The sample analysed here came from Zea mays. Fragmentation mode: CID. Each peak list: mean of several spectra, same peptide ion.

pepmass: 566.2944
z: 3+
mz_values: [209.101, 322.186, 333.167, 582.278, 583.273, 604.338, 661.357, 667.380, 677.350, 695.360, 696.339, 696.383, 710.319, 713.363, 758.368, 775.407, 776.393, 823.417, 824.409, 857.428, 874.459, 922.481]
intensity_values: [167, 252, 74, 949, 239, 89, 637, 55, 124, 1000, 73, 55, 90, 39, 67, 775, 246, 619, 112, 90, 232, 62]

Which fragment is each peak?
y3 333.167, y6 604.338, y7 661.357, y8 775.407, y9 874.459, b2 209.101, b3 322.186, b5 582.278, b6 695.360, b7 823.417, b8 922.481, y8-NH3 758.368, y9-NH3 857.428, b6-H2O 677.350, b5 iso1 583.273, b7 iso1 824.409

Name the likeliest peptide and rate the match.
AHLMEIQVNGGTIADK
Confidence: 99%
Alternatives: none close

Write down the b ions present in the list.
b2, b3, b5, b6, b7 and b8.

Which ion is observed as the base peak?
It is b6 at m/z 695.360: the first 6 residues (AHLMEI), charge 1+.

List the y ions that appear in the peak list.
y3, y6, y7, y8 and y9.